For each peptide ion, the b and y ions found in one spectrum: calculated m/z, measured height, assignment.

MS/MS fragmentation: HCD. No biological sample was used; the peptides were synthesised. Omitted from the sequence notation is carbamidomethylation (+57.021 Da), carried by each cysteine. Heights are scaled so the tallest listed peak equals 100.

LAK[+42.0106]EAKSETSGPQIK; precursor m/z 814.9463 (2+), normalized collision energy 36
147.113 24 y1
185.128 15 b2
260.197 32 y2
355.234 100 b3
484.277 31 b4
485.308 36 y4
542.330 31 y5
555.314 9 b5
629.362 32 y6
722.886 27 y13^2
730.409 28 y7
758.404 18 y14^2
770.441 5 b7
859.452 17 y8
899.483 6 b8
946.484 75 y9
1074.579 49 y10
1144.584 15 b11
1145.616 63 y11
1274.659 55 y12

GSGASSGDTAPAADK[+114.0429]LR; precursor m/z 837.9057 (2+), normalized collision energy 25
175.119 3 y1
202.082 1 b3
273.119 5 b4
288.203 2 y2
360.151 5 b5
447.183 3 b6
504.205 1 b7
530.341 5 y3
619.232 6 b8
645.368 6 y4
658.334 3 y12^2
701.850 10 y13^2
716.405 6 y5
720.279 5 b9
737.368 1 y14^2
765.879 7 y15^2
787.442 3 y6
791.317 16 b10
809.395 1 y16^2
884.495 100 y7
955.532 23 y8
959.406 2 b12
1030.444 2 b13
1056.580 17 y9
1145.471 2 b14
1171.607 8 y10
1228.628 18 y11
1315.660 14 y12
1387.608 1 b15
1402.692 8 y13
1500.693 2 b16

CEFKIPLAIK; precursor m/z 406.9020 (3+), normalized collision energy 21
147.113 8 y1
260.197 4 y2
271.189 95 y5^2
283.126 5 b4^2
290.081 14 b2
327.731 5 y6^2
331.234 19 y3
339.668 16 b5^2
388.194 11 b6^2
391.779 2 y7^2
437.149 22 b3
444.318 18 y4
444.736 3 b7^2
465.313 19 y8^2
480.255 3 b8^2
529.834 3 y9^2
541.371 100 y5
565.244 32 b4
654.455 5 y6
678.328 24 b5
959.502 3 b8

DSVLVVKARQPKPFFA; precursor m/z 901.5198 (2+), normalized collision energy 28
203.066 5 b2
237.123 13 y2
302.135 59 b3
384.192 4 y3
415.219 92 b4
481.245 93 y4
514.287 60 b5
548.827 3 b10^2
595.346 21 y10^2
609.340 5 y5
613.356 14 b6
644.880 31 y11^2
661.401 88 b12^2
694.414 30 y12^2
706.392 30 y6
709.928 22 b13^2
750.956 36 y13^2
783.462 67 b14^2
800.490 10 y14^2
812.488 13 b8
834.451 6 y7
844.006 41 y15^2
856.996 97 b15^2
968.589 16 b9
990.552 28 y8
1061.589 63 y9
1096.647 36 b10
1189.684 57 y10
1193.700 3 b11
1288.752 61 y11
1321.795 100 b12
1387.821 27 y12
1500.905 6 y13

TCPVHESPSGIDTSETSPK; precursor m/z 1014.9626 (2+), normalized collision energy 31
147.113 8 y1
244.166 81 y2
262.086 61 b2
331.198 33 y3
359.138 14 b3
432.245 23 y4
458.207 28 b4
595.266 26 b5
648.320 15 y6
724.308 44 b6
749.368 44 y7
786.363 66 y15^2
811.340 38 b7
864.395 14 y8
884.423 100 y17^2
1121.532 13 y11
1165.531 11 b11
1218.585 79 y12
1280.558 12 b12
1305.617 74 y13
1434.659 55 y14
1571.718 41 y15
1597.680 7 b15
1767.840 12 y17
1785.760 10 b17

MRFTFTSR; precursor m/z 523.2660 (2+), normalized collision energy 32
175.119 50 y1
288.149 17 b2
611.315 33 y5
683.333 17 b5
758.383 100 y6
871.413 17 b7

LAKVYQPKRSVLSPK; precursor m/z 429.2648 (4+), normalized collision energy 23
185.128 11 b2
467.945 22 y12^3
490.965 11 b13^3
506.319 33 y9^2
510.644 100 y13^3
534.323 89 y14^3
701.414 11 y12^2

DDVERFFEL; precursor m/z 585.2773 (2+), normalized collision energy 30
132.102 76 y1
231.061 53 b2
261.145 11 y2
330.130 12 b3
381.674 3 b6^2
408.213 2 y3
455.209 3 b7^2
459.172 2 b4
470.250 2 y7^2
519.730 2 b8^2
615.273 34 b5
711.382 26 y5
762.342 47 b6
840.425 77 y6
909.410 78 b7
939.493 47 y7
1038.453 100 b8
1054.520 2 y8

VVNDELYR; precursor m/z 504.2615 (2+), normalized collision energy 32
175.119 8 y1
199.144 21 b2
313.187 2 b3
338.182 7 y2
451.266 11 y3
580.309 20 y4
695.336 18 y5
809.379 100 y6
908.447 15 y7

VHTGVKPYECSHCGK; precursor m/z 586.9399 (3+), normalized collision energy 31
147.113 4 y1
204.134 8 y2
237.135 100 b2
338.182 10 b3
364.165 18 y3
374.647 2 y6^2
395.204 4 b4
441.745 1 b8^2
494.272 5 b5
501.224 4 y4
569.226 21 y9^2
588.256 6 y5
622.367 1 b6
633.274 15 y10^2
682.808 2 y11^2
711.319 18 y12^2
748.286 14 y6
761.842 96 y13^2
778.343 1 b13^2
806.853 2 b14^2
830.372 3 y14^2
877.329 9 y7
1040.392 6 y8
1137.445 45 y9
1258.589 1 b11
1265.540 2 y10

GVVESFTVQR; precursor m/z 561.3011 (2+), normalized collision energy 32
157.097 24 b2
175.119 15 y1
256.166 17 b3
303.178 9 y2
385.208 5 b4
402.246 11 y3
503.294 24 y4
650.362 28 y5
720.356 3 b7
737.394 100 y6
866.437 90 y7
947.483 3 b9
965.505 37 y8

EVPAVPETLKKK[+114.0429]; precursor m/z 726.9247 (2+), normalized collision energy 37
229.118 9 b2
326.171 5 b3
389.251 1 y2
397.208 14 b4
479.290 22 y7^2
496.277 2 b5
517.346 19 y3
528.824 5 y8^2
612.869 3 y10^2
630.430 7 y4
731.477 13 y5
860.520 6 y6
957.573 100 y7
1056.641 7 y8
1127.678 5 y9
1224.731 8 y10